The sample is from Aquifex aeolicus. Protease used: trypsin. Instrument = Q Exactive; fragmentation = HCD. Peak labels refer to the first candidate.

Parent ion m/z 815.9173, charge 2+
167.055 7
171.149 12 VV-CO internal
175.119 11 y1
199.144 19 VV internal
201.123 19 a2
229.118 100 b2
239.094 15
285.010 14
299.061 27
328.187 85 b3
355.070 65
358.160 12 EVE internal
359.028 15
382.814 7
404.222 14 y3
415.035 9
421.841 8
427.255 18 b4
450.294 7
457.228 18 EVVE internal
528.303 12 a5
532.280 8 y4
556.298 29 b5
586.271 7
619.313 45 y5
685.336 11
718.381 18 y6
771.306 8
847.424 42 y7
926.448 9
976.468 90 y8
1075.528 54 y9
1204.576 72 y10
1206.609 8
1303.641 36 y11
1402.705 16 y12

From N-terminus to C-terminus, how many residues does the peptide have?
A total of 14 residues.

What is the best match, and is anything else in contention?
VEVVEVEEVSQTQR
Conf.: very high

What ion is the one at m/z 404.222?
The ion observed at m/z 404.222 is y3. It represents the last 3 residues (TQR), charge 1+.

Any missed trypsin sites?
No.